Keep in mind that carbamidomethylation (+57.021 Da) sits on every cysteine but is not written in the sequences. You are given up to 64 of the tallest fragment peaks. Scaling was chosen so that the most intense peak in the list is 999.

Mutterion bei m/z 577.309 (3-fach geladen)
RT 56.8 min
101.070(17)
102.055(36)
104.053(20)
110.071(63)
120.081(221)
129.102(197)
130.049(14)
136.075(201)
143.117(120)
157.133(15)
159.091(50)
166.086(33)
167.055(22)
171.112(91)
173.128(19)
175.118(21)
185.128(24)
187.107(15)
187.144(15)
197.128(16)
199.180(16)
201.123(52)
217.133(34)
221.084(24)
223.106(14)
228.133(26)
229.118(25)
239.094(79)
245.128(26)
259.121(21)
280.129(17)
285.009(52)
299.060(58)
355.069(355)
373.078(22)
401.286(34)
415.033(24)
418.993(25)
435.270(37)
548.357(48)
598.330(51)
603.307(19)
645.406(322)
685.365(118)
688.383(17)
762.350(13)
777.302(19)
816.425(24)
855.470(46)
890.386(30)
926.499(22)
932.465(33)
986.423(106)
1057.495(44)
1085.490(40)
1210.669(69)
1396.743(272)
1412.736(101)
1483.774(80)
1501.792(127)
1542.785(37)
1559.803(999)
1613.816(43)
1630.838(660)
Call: VAYWRQAGLSYIRF, 0.99
Mods: none
Chemical formula: C83H120N22O19
Theoretical neutral mass: 1728.9100 Da
Matched intensity: 58%
Backbone bonds with an ion: 11 of 13
From protein: ATP synthase F(1) complex subunit epsilon, mitochondrial (Atp5f1e, P56382)
Order taken from the database: R5-Q6, I12-R13
Peak labels:
| m/z | ion |
|---|---|
| 101.070 | imm(Q) |
| 120.081 | imm(F) |
| 136.075 | imm(Y) |
| 143.117 | a2 |
| 159.091 | imm(W) |
| 166.086 | y1 |
| 171.112 | b2 |
| 173.128 | int(LS-CO) |
| 201.123 | int(LS) |
| 435.270 | y3 |
| 598.330 | y4 |
| 685.365 | y5 |
| 855.470 | y7 |
| 926.499 | y8 |
| 932.465 | b8 |
| 1210.669 | y10 |
| 1396.743 | y11 |
| 1542.785 | y12-NH3 |
| 1559.803 | y12 |
| 1613.816 | y13-NH3 |
| 1630.838 | y13 |

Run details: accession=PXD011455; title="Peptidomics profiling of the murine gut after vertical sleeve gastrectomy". Species of origin: Mus musculus. Sample details: extract: 80% acetonitrile supernatant, HLB solid phase extraction, reduced and alkylated peptides. Prep note: protease digestion skipped. Acquisition was done on Q Exactive.